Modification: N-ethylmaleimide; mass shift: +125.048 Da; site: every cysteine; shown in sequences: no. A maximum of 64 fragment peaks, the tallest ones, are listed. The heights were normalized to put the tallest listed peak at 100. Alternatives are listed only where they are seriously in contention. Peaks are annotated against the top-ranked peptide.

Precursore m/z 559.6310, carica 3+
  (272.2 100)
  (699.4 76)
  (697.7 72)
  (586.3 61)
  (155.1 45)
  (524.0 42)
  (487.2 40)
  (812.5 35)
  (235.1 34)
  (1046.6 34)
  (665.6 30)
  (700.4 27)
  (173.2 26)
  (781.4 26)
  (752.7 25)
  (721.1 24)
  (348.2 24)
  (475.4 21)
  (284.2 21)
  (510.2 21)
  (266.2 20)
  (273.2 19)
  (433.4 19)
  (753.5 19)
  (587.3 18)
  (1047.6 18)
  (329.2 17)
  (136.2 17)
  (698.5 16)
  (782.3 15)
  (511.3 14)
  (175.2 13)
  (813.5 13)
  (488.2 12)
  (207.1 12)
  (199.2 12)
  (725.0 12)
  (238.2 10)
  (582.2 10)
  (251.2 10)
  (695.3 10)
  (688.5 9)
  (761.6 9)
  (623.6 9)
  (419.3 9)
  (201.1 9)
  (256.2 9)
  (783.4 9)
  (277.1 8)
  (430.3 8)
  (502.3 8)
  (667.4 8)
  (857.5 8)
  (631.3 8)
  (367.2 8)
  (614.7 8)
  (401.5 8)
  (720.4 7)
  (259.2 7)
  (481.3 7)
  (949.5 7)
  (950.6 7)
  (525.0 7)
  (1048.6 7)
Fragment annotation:
175.2 → y1
329.2 → y3
430.3 → y4
487.2 → y5
586.3 → y6
699.4 → y7
812.5 → y8
949.5 → y9
475.4 → y9²⁺
1046.6 → y10
524.0 → y10²⁺
697.7 → y13²⁺
761.6 → y14²⁺
284.2 → b2
631.3 → b5
433.4 → b7²⁺
688.5 → y13-H2O²⁺
266.2 → b2-H2O
256.2 → a2
488.2 → y5 isotope
587.3 → y6 isotope
700.4 → y7 isotope
813.5 → y8 isotope
1047.6 → y10 isotope
Proposed sequence: [Acetyl]-LQM[Oxidation]EAPHIIVGTPGR
Certainty: 75%
Also possible: another sequence or form [25%]

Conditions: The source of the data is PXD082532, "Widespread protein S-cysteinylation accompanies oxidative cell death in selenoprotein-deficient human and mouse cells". Species in the dataset: Homo sapiens and Mus musculus. Sample conditions: extract: in-gel tryptic digest. Enzyme used for proteolysis: trypsin. For these measurements the instrument was Orbitrap Fusion Lumos and fragmentation was done by HCD. Fragment masses are of low resolution, good to about 0.5 m/z.